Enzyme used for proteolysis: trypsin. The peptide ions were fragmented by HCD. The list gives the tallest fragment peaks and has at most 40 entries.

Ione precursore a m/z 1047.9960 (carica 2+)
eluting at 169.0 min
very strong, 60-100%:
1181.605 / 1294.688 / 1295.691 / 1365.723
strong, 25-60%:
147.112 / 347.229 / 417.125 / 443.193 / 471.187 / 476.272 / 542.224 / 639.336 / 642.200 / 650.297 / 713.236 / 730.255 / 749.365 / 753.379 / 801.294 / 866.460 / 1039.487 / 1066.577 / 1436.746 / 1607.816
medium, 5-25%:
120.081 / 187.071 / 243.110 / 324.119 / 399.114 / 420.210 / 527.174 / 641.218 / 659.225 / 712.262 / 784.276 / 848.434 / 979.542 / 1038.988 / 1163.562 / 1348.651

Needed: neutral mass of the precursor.
2093.977 Da, obtained as 2 × (m/z − 1.00728).

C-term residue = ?
That is lysine (K).

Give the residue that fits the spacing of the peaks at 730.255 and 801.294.
Subtraction gives 71.039, which matches the residue mass of alanine (A) (71.037).

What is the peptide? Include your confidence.
ADN[Deamidated]DAGNAAIDSLLNYETVK (prob. 99%)

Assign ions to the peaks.
m/z 1181.605: y10
m/z 1365.723: y12
m/z 1295.691: y11 isotope
m/z 1294.688: y11
m/z 1436.746: y13
m/z 1066.577: y9
m/z 753.379: y6
m/z 866.460: y7
m/z 730.255: b8
m/z 639.336: y5
m/z 642.200: b7-NH3
m/z 713.236: b8-NH3
m/z 147.112: y1
m/z 801.294: b9
m/z 476.272: y4
m/z 1039.487: p-NH3²⁺
m/z 347.229: y3
m/z 1607.816: y15
m/z 417.125: b4
m/z 659.225: b7
m/z 399.114: b4-H2O
m/z 243.110: int(AGN)
m/z 784.276: b9-NH3
m/z 527.174: b6-H2O
m/z 979.542: y8
m/z 1038.988: p-H2O²⁺
m/z 187.071: b2
m/z 641.218: b7-H2O